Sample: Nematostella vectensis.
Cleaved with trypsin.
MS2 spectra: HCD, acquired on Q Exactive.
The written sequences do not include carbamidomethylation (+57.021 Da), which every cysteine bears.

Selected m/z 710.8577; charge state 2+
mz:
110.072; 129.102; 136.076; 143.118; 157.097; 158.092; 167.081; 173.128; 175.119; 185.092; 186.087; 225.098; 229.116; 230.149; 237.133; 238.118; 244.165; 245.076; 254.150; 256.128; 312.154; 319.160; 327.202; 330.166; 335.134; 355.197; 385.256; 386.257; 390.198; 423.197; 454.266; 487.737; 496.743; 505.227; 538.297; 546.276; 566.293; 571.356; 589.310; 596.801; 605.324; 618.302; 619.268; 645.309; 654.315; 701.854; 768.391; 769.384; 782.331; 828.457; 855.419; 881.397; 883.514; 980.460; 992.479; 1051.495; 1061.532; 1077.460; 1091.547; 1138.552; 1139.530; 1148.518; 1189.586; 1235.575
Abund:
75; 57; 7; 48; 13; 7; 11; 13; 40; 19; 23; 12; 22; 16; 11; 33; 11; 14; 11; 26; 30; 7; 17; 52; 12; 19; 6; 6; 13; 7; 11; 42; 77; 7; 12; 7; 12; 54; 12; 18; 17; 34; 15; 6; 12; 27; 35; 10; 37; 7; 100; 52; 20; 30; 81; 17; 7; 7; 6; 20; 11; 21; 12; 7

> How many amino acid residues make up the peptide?
It has 12 residues.

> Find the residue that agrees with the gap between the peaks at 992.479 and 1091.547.
Subtraction gives 99.068, which matches the residue mass of valine (V) (99.068).

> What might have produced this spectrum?
IDTVHSYSETIR
Confidence: 99%

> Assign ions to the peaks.
y1 +R = 175.119 | y5 = 605.324 | y6 +Y = 768.391 | y7 +S = 855.419 | y8 +H = 992.479 | y8++ = 496.743 | y9 +V = 1091.547 | y9++ = 546.276 | y10++ +T = 596.801 | y11++ +D = 654.315 | b2 +ID = 229.116 | b3 +T = 330.166 | b5 +VH = 566.293 | y1-NH3 = 158.092 | y8-H2O++ = 487.737 | y11-H2O++ = 645.309 | b3-H2O = 312.154 | a5 = 538.297 | precursor-H2O++ = 701.854 | int(HS) = 225.098 | int(VH) = 237.133 | Imm-H = 110.072 | Imm-Y = 136.076

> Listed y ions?
y1, y5, y6, y7, y8, y9, y10 and y11.

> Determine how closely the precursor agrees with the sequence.
Theory gives m/z 710.8570; the error is then +1.0 ppm.

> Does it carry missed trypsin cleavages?
Count: 0.

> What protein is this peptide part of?
Uroporphyrinogen decarboxylase (NEMVEDRAFT_v1g190553, A7SJQ0), residues 351 to 362.